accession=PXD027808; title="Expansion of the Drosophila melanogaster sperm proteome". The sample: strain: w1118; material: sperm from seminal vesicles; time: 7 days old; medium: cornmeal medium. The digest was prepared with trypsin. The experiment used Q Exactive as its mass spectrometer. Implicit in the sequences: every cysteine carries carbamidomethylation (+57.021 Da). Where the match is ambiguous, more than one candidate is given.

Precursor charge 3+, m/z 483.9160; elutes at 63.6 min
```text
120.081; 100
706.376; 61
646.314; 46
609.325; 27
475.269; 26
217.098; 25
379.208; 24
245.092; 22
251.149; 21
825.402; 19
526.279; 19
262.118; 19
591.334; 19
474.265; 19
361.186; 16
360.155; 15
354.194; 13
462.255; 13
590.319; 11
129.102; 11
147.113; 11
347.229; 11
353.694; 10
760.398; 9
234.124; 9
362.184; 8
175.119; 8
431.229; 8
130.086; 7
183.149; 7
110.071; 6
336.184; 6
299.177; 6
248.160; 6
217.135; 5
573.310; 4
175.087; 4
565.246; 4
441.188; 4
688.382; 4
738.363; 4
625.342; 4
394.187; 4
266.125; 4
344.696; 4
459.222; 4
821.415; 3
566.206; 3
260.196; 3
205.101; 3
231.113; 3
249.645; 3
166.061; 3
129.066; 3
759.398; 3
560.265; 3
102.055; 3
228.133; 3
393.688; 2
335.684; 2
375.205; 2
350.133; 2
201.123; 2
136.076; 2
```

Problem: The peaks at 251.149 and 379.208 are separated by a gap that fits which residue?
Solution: The two peaks differ by 128.059; this matches glutamine (Q), residue mass 128.059.

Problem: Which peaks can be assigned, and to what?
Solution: y1 at 147.113, y2 at 260.196, y3 at 347.229, y4 at 462.255, y5 at 609.325, y6 at 738.363, y7 at 825.402, b2 at 251.149, b3 at 379.208, b4 at 526.279, b5 at 625.342, y1-H2O at 129.102, y1-NH3 at 130.086, b3-NH3 at 362.184, int. FDS at 350.133, int. QFV at 375.205, immonium E at 102.055, immonium H at 110.071, immonium F at 120.081

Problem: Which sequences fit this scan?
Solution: IHQFVSEFDSIK
Probability: 0.99
Probably mixed in: SKLNFPIGDIGER (3+), giving y1 at 175.119, y3 at 361.186, y4 at 474.265, y6 at 646.314, y7 at 759.398